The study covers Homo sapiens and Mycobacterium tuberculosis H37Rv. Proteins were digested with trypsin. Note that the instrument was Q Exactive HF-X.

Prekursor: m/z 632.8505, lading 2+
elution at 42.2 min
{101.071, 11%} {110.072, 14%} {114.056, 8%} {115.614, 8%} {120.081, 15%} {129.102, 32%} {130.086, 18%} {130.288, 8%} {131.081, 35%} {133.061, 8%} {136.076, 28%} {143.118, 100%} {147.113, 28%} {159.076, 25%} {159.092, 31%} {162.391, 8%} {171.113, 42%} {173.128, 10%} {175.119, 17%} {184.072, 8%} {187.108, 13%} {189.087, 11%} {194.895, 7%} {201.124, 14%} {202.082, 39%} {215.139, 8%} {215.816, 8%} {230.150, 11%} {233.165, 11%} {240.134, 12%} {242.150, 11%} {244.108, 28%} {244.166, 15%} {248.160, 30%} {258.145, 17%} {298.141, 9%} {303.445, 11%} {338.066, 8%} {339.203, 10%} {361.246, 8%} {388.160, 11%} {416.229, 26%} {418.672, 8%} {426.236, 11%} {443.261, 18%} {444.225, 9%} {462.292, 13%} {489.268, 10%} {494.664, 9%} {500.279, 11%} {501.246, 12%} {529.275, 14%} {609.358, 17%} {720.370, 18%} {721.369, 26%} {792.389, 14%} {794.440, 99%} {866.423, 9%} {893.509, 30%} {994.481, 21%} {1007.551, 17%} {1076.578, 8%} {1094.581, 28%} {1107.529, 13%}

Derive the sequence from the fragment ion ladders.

With a charge of 2+, the precursor at m/z 632.8505 amounts to 1263.686 Da as a neutral molecule.

The y series goes from the C-terminus, and its starting value is water plus a proton (19.018):
y1 147.113: +128.095 = K
y2 248.160: +101.047 = T
y3 361.246: +113.086 = L/I
y4 462.292: +101.046 = T
y5 609.358: +147.066 = F
y7 794.440: +185.082 = a mass that would fit A + N, or G + Q
y8 893.509: +99.069 = V
y9 1007.551: +114.042 = N
y10 1094.581: +87.030 = S
Final y -> MH+: 170.11 = a mass that would fit A + V, or G + L/I

We read the b series from the N-terminus, starting from a proton (1.007):
b2 171.113: +170.106 = a mass that would fit A + V, or G + L/I
b3 258.145: +87.032 = S

So far the sequence reads {170.106}SNV{185.082}FTLTK, with masses in place of the unread parts. Leu and Ile weigh the same, so both are written L.

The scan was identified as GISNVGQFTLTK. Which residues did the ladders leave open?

Gap 170.106 -> GI (170.106)
Gap 185.082 -> GQ (185.080)
The whole peptide comes to 1263.682 Da, against 1263.686 measured.

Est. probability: 0.99
Fragment matches:
143.118: a2
794.440: y7
171.113: b2
202.082: internal SN
129.102: y1-H2O
248.160: y2
893.509: y8
1094.581: y10
147.113: y1
130.086: y1-NH3
609.358: y5
1007.551: y9
258.145: b3
120.081: imm(F)
201.124: internal IS
462.292: y4
240.134: b3-H2O
101.071: imm(Q)
230.150: a3
173.128: internal IS-CO
215.139: internal TL
361.246: y3
1076.578: y10-H2O
184.072: internal SN-H2O